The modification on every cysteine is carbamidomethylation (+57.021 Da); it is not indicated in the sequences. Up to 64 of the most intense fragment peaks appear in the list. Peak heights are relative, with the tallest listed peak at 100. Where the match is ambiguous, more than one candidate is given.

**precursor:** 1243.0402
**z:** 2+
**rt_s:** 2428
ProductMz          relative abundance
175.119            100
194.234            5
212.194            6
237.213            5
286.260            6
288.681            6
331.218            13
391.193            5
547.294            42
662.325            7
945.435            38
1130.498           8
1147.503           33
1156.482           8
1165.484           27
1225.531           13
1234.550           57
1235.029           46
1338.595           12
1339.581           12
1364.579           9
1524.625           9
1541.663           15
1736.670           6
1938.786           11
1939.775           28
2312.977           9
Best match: RQGSSVSQDSDSEAYPEDSERR
Est. probability: 90%
Next best: nothing close
Mods: none; Calculated monoisotopic mass: 2484.0749 Da; Precursor mass error: -3.6 ppm; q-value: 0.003; Stretches of unproven order: R1-D9, S10-D11, E13-E17, S19-E20
Interpreted peaks: 175.119 -> y1, 331.218 -> y2, 547.294 -> y4, 662.325 -> y5, 945.435 -> b9, 1147.503 -> b11, 1156.482 -> y21-NH3++, 1234.550 -> b12, 1338.595 -> y11, 1938.786 -> b18

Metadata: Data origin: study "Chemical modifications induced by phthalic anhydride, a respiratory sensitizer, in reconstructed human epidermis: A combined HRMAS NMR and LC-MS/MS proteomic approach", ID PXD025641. Sample from Homo sapiens. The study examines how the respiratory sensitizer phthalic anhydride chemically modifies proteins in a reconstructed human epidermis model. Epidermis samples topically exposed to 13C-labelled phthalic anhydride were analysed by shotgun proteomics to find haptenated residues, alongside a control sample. Proteins precipitated with ammonium acetate in methanol, reduced with DTT, alkylated with iodoacetamide, trypsin digested; C18 nanoLC (160 min gradient), Orbitrap with HCD fragmentation, data-dependent MS/MS. Sample conditions: material: reconstructed human epidermis; treatment: phthalic anhydride (13C). Proteins were digested with trypsin. Recorded on Q Exactive HF.